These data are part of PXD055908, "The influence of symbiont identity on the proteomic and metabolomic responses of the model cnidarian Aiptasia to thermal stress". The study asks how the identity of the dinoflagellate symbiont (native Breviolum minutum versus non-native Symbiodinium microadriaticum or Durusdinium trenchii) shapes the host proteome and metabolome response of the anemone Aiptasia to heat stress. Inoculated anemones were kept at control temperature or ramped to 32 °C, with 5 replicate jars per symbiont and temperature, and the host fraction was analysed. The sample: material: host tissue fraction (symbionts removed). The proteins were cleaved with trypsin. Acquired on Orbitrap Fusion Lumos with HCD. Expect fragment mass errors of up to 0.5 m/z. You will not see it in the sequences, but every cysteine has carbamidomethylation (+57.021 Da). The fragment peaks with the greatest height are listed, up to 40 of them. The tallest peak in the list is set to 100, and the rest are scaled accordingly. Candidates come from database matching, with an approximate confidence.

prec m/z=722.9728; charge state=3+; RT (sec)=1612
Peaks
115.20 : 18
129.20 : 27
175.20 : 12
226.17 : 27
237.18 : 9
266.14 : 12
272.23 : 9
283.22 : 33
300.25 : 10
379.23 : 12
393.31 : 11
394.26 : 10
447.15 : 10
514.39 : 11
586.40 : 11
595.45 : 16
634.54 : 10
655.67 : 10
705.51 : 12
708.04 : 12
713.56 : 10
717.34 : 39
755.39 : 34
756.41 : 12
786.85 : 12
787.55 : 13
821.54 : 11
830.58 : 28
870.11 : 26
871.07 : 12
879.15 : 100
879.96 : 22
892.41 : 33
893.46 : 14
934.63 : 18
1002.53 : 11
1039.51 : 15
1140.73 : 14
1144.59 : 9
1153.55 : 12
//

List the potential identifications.
- QGPQPSGTTCNFHCSEGFR [0.99]

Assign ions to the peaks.
175.20 -> y1, 379.23 -> y3, 755.39 -> y6, 892.41 -> y7, 1039.51 -> y8, 1153.55 -> y9, 708.04 -> y11++, 879.15 -> y15++, 586.40 -> y15+++, 283.22 -> b3, 870.11 -> y15-H2O++, 266.14 -> b3-NH3, 393.31 -> b4-H2O, 595.45 -> y5 or b6, 786.85 -> y13++ or b14++, 821.54 -> b15-H2O++ or y14-H2O++, 830.58 -> y14++ or b15++, 717.34 -> p-H2O+++, 756.41 -> y6 isotope, 893.46 -> y7 isotope

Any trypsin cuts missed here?
Zero.